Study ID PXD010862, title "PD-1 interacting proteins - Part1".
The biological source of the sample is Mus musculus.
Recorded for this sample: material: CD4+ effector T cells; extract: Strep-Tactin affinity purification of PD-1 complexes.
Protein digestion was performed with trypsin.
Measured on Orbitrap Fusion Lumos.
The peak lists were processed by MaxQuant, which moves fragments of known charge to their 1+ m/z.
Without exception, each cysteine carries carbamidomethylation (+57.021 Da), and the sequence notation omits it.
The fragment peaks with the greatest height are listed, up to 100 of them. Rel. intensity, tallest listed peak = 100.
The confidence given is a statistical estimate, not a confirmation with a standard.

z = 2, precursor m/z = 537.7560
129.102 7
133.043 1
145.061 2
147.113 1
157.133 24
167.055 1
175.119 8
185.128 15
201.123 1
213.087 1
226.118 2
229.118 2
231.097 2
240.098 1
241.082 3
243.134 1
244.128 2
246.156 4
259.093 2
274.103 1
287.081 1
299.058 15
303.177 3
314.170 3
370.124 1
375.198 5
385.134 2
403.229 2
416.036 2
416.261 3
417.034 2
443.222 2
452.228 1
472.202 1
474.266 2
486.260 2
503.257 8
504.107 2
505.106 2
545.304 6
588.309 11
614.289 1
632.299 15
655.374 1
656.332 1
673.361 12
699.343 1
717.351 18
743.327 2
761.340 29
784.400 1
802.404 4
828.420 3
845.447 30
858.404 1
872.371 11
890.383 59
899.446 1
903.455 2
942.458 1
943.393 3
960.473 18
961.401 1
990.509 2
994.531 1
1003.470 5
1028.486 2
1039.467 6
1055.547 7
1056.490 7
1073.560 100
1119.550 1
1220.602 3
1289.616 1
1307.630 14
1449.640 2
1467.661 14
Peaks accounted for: y1 at 175.119 | y2 at 246.156 | y3 at 375.198 | y4 at 503.257 | y5 at 632.299 | y6 at 761.340 | y7 at 890.383 | y8 at 1003.470 | b2 at 185.128 | b3 at 314.170 | y5-18 at 614.289 | y6-18 at 743.327 | y7-18 at 872.371 | a2 at 157.133
Candidates, best first:
- ALEEEQEAR - near certain, 99%
Modified residues: none; Formula: C43H71N13O19; Theoretical neutral mass: 1073.4989 Da; Share of listed intensity explained: 35%; From protein: Myosin-14 (Myh14, Q6URW6); Residues: 1512-1520; Measured neutral mass: 1073.497 Da; Residues the ladder does not order: none